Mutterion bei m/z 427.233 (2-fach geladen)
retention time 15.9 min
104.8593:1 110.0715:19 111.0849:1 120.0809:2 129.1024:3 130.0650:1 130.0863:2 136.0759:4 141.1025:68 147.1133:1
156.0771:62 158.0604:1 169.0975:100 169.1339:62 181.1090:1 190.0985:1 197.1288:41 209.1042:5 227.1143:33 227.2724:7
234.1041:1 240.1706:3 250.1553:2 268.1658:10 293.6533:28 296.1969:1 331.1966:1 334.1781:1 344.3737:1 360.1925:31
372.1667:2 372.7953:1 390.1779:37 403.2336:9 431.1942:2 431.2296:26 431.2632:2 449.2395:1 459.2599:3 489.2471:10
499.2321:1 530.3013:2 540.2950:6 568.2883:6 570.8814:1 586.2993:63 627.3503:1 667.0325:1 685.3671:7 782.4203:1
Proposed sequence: APVPVYAH (prob. 99%)
Chemical formula: C41H60N10O10 | Measured neutral mass: 852.451 Da | Cleavage: one end was not made by the enzyme | Residues whose order the peaks leave open: none
Fragment matches:
104.8593:1[unknown] 110.0715:19[H immonium] 111.0849:1[unknown] 120.0809:2[unknown] 129.1024:3[unknown] 130.0650:1[unknown] 130.0863:2[unknown] 136.0759:4[Y immonium] 141.1025:68[a(2)] 147.1133:1[unknown]
156.0771:62[y(1)] 158.0604:1[unknown] 169.0975:100[b(2)] 169.1339:62[PV-CO internal] 181.1090:1[unknown] 190.0985:1[unknown] 197.1288:41[PV internal] 209.1042:5[y(2)-H2O] 227.1143:33[y(2)] 227.2724:7[unknown]
234.1041:1[unknown] 240.1706:3[a(3)] 250.1553:2[b(3)-H2O] 268.1658:10[b(3)] 293.6533:28[y(5)++] 296.1969:1[VPV internal] 331.1966:1[unknown] 334.1781:1[VYA internal] 344.3737:1[unknown] 360.1925:31[PVY internal]
372.1667:2[y(3)-H2O] 372.7953:1[unknown] 390.1779:37[y(3)] 403.2336:9[unknown] 431.1942:2[unknown] 431.2296:26[PVYA internal] 431.2632:2[unknown] 449.2395:1[unknown] 459.2599:3[VPVY internal] 489.2471:10[y(4)]
499.2321:1[unknown] 530.3013:2[unknown] 540.2950:6[unknown] 568.2883:6[unknown] 570.8814:1[unknown] 586.2993:63[y(5)] 627.3503:1[b(6)] 667.0325:1[unknown] 685.3671:7[y(6)] 782.4203:1[y(7)]

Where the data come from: enzyme=trypsin. Fragmentation was done with HCD.